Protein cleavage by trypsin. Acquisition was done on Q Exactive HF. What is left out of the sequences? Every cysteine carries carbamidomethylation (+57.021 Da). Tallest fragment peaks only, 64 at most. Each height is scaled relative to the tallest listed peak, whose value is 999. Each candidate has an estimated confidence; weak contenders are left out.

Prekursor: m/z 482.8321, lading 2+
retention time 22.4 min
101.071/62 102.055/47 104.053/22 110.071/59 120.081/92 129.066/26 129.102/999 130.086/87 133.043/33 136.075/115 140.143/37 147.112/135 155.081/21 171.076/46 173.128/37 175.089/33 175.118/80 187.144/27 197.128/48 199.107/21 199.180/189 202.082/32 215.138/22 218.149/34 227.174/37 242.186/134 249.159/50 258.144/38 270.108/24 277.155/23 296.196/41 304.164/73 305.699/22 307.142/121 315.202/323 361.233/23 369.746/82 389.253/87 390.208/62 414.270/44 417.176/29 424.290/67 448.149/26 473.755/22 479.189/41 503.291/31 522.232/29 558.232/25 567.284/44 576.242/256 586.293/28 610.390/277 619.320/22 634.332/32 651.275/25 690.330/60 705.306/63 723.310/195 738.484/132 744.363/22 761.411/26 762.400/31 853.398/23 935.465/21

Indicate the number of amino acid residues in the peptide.
9 residues in total.

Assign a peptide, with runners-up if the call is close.
IIKPVVPAK, 0.99

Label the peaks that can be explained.
* 129.102 = y1-H2O
* 130.086 = y1-NH3
* 147.112 = y1
* 199.180 = a2
* 218.149 = y2
* 227.174 = b2
* 296.196 = PVV internal
* 305.699 = y6++
* 315.202 = y3
* 361.233 = y7-NH3++
* 369.746 = y7++
* 414.270 = y4
* 424.290 = KPVV internal
* 610.390 = y6
* 738.484 = y7